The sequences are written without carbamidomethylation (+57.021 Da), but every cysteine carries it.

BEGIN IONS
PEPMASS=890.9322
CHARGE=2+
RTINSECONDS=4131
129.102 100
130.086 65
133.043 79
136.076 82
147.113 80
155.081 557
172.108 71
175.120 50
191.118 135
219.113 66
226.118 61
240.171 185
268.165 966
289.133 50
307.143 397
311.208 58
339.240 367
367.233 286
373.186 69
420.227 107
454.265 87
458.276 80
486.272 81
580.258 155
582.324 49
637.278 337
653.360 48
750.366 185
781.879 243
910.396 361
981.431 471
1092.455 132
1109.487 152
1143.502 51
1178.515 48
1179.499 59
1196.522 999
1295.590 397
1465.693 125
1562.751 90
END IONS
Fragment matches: 129.102 is y1-H2O, 130.086 is y1-NH3, 133.043 is imm C(cam), 147.113 is y1, 155.081 is int. PG, 191.118 is a2, 219.113 is b2, 226.118 is int. APG, 268.165 is int. PGL, 289.133 is y2-H2O, 307.143 is y2, 367.233 is int. PGLV, 373.186 is b4, 420.227 is y3, 454.265 is int. PGLVS, 458.276 is a5, 486.272 is b5, 580.258 is y4, 582.324 is int. PGLVSQ, 637.278 is y5, 750.366 is y6, 781.879 is y14²⁺, 910.396 is y7, 981.431 is y8, 1092.455 is y9-NH3, 1109.487 is y9, 1178.515 is y10-H2O, 1179.499 is y10-NH3, 1196.522 is y10, 1295.590 is y11, 1465.693 is y13, 1562.751 is y14
Candidates, best first:
  FAPGLVSQACLGCICK - 99%
Modified residues: only the fixed ones
Chemical formula: C76H125N21O22S3
Calculated monoisotopic mass: 1779.8470 Da
Bond coverage: 14 of 15
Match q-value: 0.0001
Measured neutral mass: 1779.850 Da
Residues the ladder does not order: F1-A2

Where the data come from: The sample material stems from Dreissena polymorpha. Cleavage enzyme: trypsin. The mass spectrometer was Q Exactive HF.